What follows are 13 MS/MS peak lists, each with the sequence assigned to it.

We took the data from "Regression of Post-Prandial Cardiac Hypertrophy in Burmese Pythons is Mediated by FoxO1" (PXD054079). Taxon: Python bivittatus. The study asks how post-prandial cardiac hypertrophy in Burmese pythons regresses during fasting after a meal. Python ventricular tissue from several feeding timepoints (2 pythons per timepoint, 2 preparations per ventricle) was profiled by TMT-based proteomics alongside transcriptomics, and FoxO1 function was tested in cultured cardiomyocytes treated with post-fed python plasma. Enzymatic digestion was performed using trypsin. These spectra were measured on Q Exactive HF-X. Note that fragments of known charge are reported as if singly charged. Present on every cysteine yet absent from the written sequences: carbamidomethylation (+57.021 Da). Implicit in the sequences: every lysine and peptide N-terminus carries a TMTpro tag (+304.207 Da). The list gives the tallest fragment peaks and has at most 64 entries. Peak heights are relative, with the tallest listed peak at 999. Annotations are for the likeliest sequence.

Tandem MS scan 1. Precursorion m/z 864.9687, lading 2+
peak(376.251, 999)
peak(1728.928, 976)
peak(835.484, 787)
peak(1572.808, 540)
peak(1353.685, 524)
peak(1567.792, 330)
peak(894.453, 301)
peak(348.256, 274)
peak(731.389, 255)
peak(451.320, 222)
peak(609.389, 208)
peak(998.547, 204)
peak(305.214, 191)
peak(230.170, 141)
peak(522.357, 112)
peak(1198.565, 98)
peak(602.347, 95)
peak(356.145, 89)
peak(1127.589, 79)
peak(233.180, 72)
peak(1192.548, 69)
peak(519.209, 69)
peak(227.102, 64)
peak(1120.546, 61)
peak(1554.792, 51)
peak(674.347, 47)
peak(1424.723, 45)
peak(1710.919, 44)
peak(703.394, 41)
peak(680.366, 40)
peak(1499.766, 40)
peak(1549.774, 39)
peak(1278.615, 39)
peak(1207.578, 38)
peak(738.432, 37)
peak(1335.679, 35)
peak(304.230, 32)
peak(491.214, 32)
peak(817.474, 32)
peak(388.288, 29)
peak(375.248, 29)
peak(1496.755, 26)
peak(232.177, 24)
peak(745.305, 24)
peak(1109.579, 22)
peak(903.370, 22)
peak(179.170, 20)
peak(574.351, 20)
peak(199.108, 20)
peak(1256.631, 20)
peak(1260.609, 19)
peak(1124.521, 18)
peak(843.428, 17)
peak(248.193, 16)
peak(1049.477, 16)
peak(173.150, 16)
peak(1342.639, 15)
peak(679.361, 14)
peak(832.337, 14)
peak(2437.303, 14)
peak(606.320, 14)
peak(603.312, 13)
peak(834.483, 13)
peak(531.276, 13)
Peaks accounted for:
ion	m/z
y1	451.32
y2	522.36
y3	609.39
y4	738.43
y5	835.48
y6	998.55
y7	1127.59
y8	1256.63
y9	1353.69
b1	376.25
b3	602.35
b4	731.39
b5	894.45
b7	1120.55
b8	1207.58
b9	1278.62
y5-H2O	817.47
y7-H2O	1109.58
y9-H2O	1335.68
b9-H2O	1260.61
a1	348.26
a3	574.35
a4	703.39
precursor	1728.93
int PE-CO	199.11
int PE	227.10
int PEE	356.15
int PEEY	519.21
int PEEYPE	745.31
whole tag	305.21
Match: APEEYPESAK
Conf.: 0.99
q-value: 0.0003 | Residues the ladder does not order: none

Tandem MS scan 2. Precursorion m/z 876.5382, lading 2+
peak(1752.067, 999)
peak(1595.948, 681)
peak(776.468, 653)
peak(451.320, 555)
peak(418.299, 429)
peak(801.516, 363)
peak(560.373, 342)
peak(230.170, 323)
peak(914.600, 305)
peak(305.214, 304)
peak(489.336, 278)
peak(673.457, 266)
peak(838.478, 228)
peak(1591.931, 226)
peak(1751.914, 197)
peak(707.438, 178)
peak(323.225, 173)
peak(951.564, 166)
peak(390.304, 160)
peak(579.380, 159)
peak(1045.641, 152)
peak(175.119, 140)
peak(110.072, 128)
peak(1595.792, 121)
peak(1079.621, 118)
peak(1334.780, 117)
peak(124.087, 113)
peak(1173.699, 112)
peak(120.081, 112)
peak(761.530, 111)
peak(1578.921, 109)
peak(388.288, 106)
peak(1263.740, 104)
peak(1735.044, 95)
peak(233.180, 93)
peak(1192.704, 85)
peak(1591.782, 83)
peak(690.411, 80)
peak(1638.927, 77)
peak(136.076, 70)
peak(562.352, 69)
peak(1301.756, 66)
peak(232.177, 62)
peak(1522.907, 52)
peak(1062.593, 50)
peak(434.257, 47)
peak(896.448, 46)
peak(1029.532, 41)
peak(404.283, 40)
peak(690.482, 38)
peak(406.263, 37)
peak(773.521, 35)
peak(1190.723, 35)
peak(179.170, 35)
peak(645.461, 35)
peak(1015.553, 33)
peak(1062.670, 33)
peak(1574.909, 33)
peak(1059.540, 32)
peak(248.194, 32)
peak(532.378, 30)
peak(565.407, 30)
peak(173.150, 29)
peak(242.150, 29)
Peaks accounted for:
ion	m/z
y1	451.32
y2	579.38
y3	707.44
y4	838.48
y5	951.56
y6	1079.62
y7	1192.70
y8	1263.74
y9	1334.78
b1	418.30
b2	489.34
b3	560.37
b4	673.46
b5	801.52
b6	914.60
b7	1045.64
b8	1173.70
b9	1301.76
y2-NH3	562.35
y3-NH3	690.41
y6-NH3	1062.59
a1	390.30
a3	532.38
a4	645.46
a5	773.52
precursor	1752.07
int LQ	242.15
whole tag	305.21
Match: LAALQLMQQK
Conf.: 0.99
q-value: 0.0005 | Residues the ladder does not order: none

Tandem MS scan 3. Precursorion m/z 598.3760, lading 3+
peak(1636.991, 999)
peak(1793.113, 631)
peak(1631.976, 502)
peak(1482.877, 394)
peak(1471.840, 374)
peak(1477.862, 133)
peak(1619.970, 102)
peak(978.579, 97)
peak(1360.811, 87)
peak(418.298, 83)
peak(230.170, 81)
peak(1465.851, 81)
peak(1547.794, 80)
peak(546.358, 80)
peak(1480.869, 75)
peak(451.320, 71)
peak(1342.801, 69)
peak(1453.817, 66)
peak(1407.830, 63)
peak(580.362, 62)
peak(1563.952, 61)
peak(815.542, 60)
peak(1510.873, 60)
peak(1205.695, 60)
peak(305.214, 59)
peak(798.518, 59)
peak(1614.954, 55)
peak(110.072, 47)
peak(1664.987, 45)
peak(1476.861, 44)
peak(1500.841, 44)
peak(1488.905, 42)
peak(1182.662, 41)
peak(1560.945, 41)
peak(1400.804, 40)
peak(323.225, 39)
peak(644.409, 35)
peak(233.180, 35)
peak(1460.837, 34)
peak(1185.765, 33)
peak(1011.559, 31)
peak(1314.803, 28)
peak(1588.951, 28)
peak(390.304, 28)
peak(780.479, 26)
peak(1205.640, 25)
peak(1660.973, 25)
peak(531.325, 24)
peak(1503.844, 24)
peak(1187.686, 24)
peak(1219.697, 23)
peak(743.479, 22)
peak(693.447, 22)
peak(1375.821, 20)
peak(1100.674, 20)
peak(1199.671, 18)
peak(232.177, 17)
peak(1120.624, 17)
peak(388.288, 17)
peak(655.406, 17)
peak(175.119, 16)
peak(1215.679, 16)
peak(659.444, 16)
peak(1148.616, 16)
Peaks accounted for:
ion	m/z
y1	451.32
y2	580.36
y3	693.45
y4	780.48
y6	978.58
y9	1375.82
b1	418.30
b2	546.36
b3	659.44
b4	815.54
b7	1100.67
b9	1342.80
b4-NH3	798.52
a1	390.30
a9	1314.80
precursor	1793.11
whole tag	305.21
Match: IQLRPTSIEK
Conf.: 0.90
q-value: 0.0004 | Residues the ladder does not order: P5-T6

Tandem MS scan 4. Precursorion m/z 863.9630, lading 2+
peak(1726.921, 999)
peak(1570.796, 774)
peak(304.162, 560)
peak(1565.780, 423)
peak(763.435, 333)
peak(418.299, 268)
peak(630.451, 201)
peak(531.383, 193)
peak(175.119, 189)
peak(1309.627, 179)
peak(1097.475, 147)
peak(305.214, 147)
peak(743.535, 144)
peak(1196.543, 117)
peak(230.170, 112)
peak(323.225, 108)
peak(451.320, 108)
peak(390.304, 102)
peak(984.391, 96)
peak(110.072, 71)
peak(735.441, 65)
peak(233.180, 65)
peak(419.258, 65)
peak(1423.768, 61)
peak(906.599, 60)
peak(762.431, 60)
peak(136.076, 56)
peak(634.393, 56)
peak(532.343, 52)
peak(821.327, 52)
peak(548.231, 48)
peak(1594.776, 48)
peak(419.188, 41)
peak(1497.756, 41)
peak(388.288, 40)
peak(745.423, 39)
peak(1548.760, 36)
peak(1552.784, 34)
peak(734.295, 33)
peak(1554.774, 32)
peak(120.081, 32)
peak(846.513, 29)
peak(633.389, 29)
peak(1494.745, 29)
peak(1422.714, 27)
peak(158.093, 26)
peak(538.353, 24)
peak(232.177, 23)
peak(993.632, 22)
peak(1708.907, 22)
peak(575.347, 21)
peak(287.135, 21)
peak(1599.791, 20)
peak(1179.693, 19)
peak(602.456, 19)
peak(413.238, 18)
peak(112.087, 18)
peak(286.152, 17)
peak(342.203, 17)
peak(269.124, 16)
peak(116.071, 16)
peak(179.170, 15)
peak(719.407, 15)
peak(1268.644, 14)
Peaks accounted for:
ion	m/z
y1	175.12
y2	304.16
y3	419.19
y4	548.23
y6	734.30
y7	821.33
y8	984.39
y9	1097.48
y10	1196.54
y11	1309.63
b1	418.30
b2	531.38
b3	630.45
b4	743.54
b5	906.60
b6	993.63
b8	1179.69
b10	1423.77
y1-NH3	158.09
y2-H2O	286.15
y2-NH3	287.14
a1	390.30
a3	602.46
precursor	1726.92
imm R-NH3	112.09
imm Y	136.08
whole tag	305.21
Match: LLVLYSGEEDER
Conf.: 0.99
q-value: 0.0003 | Residues the ladder does not order: G7-E8

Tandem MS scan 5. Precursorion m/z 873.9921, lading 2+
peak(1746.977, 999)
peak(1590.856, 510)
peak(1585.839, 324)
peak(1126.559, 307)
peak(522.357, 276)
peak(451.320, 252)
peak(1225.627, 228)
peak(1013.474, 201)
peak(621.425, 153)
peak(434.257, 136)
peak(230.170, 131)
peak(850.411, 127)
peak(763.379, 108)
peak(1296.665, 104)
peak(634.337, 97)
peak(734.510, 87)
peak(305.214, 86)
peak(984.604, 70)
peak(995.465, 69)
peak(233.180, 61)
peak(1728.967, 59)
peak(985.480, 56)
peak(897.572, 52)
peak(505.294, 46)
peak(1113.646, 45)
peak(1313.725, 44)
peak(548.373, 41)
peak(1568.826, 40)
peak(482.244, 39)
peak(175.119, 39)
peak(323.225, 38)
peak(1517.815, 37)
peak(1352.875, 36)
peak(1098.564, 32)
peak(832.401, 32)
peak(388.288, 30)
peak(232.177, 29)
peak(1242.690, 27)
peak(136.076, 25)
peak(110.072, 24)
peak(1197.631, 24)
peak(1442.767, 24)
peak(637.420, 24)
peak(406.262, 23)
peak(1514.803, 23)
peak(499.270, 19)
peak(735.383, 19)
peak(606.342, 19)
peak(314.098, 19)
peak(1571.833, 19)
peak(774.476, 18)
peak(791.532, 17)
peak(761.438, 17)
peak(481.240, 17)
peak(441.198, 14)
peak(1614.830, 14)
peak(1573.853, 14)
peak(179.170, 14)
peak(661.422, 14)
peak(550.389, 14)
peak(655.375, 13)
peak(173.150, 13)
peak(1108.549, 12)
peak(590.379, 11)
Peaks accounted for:
ion	m/z
y1	451.32
y2	522.36
y3	621.43
y4	734.51
y5	897.57
y6	984.60
y7	1113.65
y8	1242.69
y9	1313.73
b1	434.26
b2	505.29
b3	634.34
b4	763.38
b5	850.41
b6	1013.47
b7	1126.56
b8	1225.63
b9	1296.67
b5-H2O	832.40
b6-H2O	995.47
b7-H2O	1108.55
a1	406.26
a3	606.34
a4	735.38
a6	985.48
a7	1098.56
a8	1197.63
precursor	1746.98
imm Y	136.08
whole tag	305.21
Match: EAEESYLVAK
Conf.: 0.99
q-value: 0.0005 | Residues the ladder does not order: none

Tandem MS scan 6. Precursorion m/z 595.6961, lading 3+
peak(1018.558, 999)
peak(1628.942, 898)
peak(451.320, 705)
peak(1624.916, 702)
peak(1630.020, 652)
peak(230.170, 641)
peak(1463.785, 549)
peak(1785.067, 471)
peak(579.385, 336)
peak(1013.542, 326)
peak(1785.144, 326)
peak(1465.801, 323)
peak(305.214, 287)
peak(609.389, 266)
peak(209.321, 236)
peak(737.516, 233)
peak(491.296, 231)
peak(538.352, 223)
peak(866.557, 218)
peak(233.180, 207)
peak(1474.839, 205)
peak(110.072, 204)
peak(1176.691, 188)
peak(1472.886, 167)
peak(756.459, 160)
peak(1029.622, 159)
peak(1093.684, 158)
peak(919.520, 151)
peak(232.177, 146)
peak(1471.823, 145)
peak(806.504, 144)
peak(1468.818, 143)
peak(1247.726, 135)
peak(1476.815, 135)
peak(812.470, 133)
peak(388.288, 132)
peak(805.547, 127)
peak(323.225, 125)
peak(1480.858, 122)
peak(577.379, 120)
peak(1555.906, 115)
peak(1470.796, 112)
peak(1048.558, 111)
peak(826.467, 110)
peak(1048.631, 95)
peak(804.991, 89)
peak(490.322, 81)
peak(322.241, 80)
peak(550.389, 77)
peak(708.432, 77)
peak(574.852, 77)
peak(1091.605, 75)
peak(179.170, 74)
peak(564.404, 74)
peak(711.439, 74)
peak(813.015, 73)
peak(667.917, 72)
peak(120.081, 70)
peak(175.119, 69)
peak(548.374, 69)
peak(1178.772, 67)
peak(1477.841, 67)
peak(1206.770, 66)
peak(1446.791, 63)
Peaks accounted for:
ion	m/z
y1	451.32
y2	538.35
y3	609.39
y4	756.46
y5	919.52
y6	1048.56
b1	737.52
b2	866.56
b3	1029.62
b4	1176.69
b5	1247.73
precursor	1785.07
imm F	120.08
whole tag	305.21
Match: KEYFASK
Conf.: 0.99
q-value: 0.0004 | Residues the ladder does not order: none

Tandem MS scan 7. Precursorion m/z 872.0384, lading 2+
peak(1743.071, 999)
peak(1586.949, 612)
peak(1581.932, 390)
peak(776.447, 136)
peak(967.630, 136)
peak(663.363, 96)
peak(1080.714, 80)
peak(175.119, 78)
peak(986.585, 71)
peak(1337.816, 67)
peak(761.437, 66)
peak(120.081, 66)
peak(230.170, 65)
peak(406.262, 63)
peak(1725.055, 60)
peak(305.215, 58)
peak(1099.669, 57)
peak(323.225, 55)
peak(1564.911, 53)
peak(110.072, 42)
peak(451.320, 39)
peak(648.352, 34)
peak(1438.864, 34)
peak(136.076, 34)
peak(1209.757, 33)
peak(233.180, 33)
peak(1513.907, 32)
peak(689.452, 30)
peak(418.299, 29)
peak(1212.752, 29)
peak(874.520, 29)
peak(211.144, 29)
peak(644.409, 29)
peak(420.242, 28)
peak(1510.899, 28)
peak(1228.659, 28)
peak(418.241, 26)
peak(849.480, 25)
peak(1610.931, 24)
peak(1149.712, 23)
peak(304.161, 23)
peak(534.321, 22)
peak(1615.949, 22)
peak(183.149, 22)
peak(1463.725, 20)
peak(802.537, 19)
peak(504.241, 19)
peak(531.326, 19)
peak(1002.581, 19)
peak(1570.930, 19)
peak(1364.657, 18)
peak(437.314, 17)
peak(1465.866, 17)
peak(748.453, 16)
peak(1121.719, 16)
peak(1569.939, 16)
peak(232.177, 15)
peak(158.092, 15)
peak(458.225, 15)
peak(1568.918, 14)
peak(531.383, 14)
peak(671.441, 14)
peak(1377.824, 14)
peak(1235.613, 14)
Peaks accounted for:
ion	m/z
y1	175.12
y4	418.24
y5	531.33
y6	644.41
y9	967.63
y10	1080.71
y11	1209.76
y12	1337.82
b1	406.26
b2	534.32
b3	663.36
b4	776.45
b6	986.59
b7	1099.67
b8	1212.75
y1-NH3	158.09
a4	748.45
precursor	1743.07
int LPLI	437.31
whole tag	305.22
Match: TQELPLILISVGR
Conf.: 0.99
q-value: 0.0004 | Residues the ladder does not order: P5-L6, S10-G12

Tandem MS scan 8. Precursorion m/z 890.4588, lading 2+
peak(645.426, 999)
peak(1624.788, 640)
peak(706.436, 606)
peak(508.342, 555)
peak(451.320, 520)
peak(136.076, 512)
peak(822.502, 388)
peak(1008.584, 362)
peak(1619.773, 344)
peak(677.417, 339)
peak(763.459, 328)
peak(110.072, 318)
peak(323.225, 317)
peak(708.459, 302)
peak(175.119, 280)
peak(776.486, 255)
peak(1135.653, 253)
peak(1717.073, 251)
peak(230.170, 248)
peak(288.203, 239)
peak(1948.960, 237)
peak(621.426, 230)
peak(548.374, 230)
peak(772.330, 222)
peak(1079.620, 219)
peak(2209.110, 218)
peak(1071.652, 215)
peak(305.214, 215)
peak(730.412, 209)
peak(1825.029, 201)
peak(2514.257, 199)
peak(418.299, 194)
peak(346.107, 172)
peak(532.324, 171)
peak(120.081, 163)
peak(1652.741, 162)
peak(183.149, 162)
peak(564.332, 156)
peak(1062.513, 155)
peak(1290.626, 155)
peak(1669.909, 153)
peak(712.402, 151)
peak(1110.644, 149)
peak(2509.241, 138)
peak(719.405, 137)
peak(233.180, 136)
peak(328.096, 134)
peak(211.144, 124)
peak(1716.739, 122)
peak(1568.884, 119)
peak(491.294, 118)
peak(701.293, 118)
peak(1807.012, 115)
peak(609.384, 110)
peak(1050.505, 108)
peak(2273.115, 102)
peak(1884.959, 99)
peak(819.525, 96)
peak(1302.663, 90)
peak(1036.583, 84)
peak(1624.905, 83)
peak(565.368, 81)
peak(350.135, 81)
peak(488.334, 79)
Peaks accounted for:
ion	m/z
y1	175.12
y2	288.20
y6	730.41
b1	491.29
b3	719.41
b6	1050.51
y6-H2O	712.40
whole tag	305.21
Match: WLDESDAELELR
Conf.: 0.90
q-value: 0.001 | Residues the ladder does not order: L2-D3, E4-D6, A7-E10

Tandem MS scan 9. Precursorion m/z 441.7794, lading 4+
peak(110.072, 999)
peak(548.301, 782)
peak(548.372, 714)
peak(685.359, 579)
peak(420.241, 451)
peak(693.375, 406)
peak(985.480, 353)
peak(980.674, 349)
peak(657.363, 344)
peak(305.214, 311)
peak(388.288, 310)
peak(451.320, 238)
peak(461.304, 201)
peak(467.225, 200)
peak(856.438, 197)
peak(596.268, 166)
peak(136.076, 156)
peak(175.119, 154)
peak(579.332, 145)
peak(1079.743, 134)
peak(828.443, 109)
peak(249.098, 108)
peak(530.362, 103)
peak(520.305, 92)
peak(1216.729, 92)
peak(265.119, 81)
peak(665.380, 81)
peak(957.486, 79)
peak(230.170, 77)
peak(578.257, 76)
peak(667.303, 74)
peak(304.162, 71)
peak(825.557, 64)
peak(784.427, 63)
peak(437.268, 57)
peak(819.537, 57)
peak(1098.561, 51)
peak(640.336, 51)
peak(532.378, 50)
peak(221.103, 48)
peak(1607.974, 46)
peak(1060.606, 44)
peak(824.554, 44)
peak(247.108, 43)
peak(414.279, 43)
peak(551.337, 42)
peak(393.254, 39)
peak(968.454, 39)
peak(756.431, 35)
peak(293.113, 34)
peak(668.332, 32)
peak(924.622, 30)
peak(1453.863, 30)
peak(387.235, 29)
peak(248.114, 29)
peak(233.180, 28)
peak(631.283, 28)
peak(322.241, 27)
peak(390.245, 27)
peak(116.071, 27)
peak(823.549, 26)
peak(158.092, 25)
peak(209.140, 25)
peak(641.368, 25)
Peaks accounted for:
ion	m/z
y1	451.32
y2	548.37
y3	980.67
y4	1079.74
b1	420.24
b2	548.30
b3	685.36
b4	784.43
b5	1216.73
y2-H2O	530.36
b3-NH3	668.33
a2	520.31
a3	657.36
a4	756.43
int VK	532.38
imm H	110.07
whole tag	305.21
Match: DQHVKPK
Conf.: 0.99
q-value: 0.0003 | Residues the ladder does not order: none

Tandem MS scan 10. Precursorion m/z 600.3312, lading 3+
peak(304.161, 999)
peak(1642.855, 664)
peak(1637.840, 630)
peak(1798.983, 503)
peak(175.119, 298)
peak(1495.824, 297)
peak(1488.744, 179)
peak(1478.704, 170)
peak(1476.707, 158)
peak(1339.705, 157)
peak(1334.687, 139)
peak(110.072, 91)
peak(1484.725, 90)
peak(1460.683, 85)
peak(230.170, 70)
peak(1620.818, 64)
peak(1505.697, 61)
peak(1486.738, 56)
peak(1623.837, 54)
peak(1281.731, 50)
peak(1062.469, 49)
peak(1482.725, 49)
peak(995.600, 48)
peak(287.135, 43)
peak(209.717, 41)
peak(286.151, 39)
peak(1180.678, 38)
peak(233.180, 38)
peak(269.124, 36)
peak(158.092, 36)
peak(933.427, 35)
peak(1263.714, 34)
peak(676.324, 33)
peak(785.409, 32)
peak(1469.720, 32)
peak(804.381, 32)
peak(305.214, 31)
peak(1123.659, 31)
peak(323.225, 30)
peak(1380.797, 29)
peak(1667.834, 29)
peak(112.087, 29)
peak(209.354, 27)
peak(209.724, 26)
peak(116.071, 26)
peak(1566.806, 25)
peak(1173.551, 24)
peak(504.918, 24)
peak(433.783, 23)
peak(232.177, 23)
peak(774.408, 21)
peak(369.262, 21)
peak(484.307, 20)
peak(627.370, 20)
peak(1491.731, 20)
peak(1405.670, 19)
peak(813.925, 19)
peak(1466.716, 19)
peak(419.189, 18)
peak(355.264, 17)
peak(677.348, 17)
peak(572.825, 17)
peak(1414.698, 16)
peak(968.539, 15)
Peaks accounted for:
ion	m/z
y1	175.12
y2	304.16
y3	419.19
y6	676.32
y7	804.38
y8	933.43
y9	1062.47
b1++	369.26
b2++	433.78
b3	995.60
b4	1123.66
b5	1180.68
b6	1281.73
b7	1380.80
b8	1495.82
y1-NH3	158.09
y2-H2O	286.15
y2-NH3	287.14
b6-H2O	1263.71
precursor	1798.98
imm R-NH3	112.09
whole tag	305.21
Match: KEEQGTVDER
Conf.: 0.99
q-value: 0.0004 | Residues the ladder does not order: none

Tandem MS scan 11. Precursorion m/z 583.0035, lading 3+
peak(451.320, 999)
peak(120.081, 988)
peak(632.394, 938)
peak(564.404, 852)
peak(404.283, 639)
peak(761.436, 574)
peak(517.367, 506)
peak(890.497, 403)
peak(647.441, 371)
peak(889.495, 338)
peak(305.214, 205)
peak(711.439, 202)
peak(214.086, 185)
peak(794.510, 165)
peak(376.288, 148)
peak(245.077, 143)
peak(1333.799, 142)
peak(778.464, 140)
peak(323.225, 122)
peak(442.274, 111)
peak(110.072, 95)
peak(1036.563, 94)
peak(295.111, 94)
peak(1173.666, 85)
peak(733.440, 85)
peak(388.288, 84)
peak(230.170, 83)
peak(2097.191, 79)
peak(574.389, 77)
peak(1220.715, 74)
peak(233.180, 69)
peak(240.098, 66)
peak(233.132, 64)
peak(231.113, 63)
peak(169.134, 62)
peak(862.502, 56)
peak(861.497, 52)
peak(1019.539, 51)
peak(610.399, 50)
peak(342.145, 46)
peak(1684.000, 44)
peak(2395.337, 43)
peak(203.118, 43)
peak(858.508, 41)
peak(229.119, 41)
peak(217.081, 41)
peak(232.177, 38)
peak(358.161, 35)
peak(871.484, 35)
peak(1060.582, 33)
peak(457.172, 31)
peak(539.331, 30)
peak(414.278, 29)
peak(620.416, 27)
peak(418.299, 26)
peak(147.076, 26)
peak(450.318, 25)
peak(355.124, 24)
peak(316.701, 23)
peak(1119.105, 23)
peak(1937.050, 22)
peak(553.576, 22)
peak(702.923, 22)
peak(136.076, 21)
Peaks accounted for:
ion	m/z
y1	451.32
y2	564.40
y3	711.44
y4	858.51
b1	404.28
b2	517.37
b3	632.39
b4	761.44
b5	889.50
b6	1036.56
y3-CH4SO	647.44
y4-CH4SO	794.51
b5-H2O	871.48
b6-NH3	1019.54
a1	376.29
a4	733.44
a5	861.50
int DE-CO	217.08
int ID	229.12
int DE	245.08
int FM(ox)	295.11
int IDE	358.16
imm F	120.08
whole tag	305.21
a5 isotope	862.50
Match: VIDEQFM(ox)LK
Conf.: 0.99
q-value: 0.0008 | Residues the ladder does not order: none

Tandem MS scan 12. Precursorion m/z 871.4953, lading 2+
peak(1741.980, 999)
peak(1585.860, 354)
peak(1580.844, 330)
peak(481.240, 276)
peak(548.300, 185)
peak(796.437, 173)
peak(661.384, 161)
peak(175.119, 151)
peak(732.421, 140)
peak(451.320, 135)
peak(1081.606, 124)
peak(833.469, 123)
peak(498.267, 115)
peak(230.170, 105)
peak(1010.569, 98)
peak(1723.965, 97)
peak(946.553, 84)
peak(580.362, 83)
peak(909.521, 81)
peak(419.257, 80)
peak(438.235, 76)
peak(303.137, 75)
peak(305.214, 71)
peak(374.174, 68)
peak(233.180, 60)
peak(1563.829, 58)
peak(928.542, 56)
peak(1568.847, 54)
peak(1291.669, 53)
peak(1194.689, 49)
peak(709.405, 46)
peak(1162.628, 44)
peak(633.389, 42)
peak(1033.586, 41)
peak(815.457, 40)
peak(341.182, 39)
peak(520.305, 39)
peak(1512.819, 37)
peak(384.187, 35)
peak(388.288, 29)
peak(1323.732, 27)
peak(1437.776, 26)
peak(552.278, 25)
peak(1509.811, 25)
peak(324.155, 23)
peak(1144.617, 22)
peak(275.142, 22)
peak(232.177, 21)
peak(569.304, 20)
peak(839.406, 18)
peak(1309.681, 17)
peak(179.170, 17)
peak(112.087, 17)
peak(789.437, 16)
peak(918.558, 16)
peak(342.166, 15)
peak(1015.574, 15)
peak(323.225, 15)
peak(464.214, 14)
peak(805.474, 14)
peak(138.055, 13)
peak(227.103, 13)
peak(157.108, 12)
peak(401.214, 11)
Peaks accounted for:
ion	m/z
y1	451.32
y2	580.36
y3	709.41
y4	796.44
y5	909.52
y6	1010.57
y7	1081.61
y8	1194.69
y9	1323.73
b1	419.26
b2	548.30
b3	661.38
b4	732.42
b5	833.47
b6	946.55
b7	1033.59
b8	1162.63
b9	1291.67
b5-H2O	815.46
b6-H2O	928.54
b7-H2O	1015.57
b8-H2O	1144.62
a2	520.31
a3	633.39
a5	805.47
a6	918.56
precursor	1741.98
whole tag	305.21
Match: NEIATLSEEK
Conf.: 0.99
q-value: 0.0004 | Residues the ladder does not order: none

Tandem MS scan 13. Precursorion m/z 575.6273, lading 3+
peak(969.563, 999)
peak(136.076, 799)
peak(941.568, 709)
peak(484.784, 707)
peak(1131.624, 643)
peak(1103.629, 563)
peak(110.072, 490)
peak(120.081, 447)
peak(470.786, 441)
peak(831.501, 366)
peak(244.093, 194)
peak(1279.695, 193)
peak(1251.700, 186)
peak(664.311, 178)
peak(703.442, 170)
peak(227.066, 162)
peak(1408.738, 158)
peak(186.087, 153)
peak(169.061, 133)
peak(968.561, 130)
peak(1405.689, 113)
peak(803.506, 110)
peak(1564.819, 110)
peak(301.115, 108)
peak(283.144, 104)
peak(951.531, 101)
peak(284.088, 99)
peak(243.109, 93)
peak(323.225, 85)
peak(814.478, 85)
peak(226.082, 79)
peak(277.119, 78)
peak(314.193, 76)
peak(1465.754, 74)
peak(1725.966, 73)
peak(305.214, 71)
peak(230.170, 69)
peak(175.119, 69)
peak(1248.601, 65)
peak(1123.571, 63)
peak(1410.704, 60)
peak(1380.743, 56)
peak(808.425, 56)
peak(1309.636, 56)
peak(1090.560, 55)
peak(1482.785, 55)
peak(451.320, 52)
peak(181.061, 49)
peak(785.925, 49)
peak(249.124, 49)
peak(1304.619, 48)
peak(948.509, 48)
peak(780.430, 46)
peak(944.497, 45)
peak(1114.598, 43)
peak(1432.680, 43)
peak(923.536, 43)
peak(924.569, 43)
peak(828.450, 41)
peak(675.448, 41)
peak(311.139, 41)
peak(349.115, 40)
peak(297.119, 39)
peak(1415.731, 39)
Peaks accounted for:
ion	m/z
b3	703.44
b4	831.50
b5	968.56
b5++	484.78
b6	1131.62
y2-H2O	243.11
y2-NH3	244.09
y3-NH3	301.12
b4-NH3	814.48
b5-NH3	951.53
b6-NH3	1114.60
a3	675.45
a4	803.51
a6	1103.63
int GQ	186.09
int FE-CO	249.12
int FE	277.12
int YF-CO	283.14
int YF	311.14
imm H	110.07
imm F	120.08
imm Y	136.08
whole tag	305.21
Match: RIEQHYFEGQN
Conf.: 0.90
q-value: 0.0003 | Residues the ladder does not order: R1-E3, F7-N11